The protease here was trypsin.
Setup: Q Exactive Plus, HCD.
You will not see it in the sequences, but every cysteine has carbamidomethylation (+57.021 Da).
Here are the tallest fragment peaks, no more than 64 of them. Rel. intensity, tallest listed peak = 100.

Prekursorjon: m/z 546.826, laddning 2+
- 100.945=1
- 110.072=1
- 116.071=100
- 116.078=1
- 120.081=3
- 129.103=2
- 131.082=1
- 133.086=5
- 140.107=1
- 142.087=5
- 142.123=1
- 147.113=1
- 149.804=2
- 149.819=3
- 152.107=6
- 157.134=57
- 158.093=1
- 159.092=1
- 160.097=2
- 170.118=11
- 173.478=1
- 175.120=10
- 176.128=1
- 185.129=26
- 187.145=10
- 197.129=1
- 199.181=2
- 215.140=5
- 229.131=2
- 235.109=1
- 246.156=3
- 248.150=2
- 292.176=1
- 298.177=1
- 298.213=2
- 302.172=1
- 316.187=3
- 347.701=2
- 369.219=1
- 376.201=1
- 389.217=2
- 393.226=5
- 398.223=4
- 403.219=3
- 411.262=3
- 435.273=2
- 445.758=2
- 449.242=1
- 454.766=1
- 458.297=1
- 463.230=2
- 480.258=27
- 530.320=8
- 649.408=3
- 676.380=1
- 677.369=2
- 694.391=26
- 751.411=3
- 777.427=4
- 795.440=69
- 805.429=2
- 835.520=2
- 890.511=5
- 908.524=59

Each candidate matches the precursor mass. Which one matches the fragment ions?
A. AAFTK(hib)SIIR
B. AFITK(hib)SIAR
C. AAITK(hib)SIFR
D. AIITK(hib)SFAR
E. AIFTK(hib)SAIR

(D)
Matching b and y ions: 2 for A, 2 for B, 2 for C, 12 for D and 5 for E.

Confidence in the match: strong
Identified fragments:
ion	m/z
Imm-F	120.081
a2	157.134
y1-NH3	158.093
y1	175.120
b2	185.129
int(IT-CO)	187.145
int(IT-H2O)	197.129
int(IT)	215.140
y2-NH3	229.131
int(SF)	235.109
y2	246.156
int(TK(hib)-H2O)	298.177
b3	298.213
int(K(hib)S)	302.172
int(TK(hib))	316.187
y5++	347.701
y3-NH3	376.201
y6-H2O++	389.217
y3	393.226
y6++	398.223
int(TK(hib)S)	403.219
y7-H2O++	445.758
int(K(hib)SF)	449.242
y7++	454.766
y4-NH3	463.230
y4	480.258
y5-H2O	676.380
y5-NH3	677.369
y5	694.391
y6-H2O	777.427
y6	795.440
y7-H2O	890.511
y7	908.524